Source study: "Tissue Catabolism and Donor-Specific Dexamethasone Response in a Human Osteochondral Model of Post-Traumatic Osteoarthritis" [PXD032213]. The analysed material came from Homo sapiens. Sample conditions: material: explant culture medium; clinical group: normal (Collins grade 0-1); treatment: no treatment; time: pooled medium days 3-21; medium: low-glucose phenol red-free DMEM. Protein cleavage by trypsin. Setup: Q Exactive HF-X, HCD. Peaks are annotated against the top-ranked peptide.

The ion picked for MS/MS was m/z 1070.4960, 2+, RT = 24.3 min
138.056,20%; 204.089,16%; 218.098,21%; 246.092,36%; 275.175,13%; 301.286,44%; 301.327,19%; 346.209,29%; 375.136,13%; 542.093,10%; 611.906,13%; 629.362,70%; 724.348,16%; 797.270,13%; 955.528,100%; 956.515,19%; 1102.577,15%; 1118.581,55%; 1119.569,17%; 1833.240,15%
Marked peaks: y2 275.175; y3 346.209; y6 629.362; y9 955.528; y10 1118.581; b2 246.092; b3 375.136; a2 218.098
Best candidate: NMETGETC(cam)VYPTQPSVAQK (prob. 90%)
Modified residues: carbamidomethylation on C8
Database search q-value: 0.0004
Protein's organism: Homo sapiens
Stretches of unproven order: N1-M2, T4-V9, P11-Q13, P14-V16, Q18-K19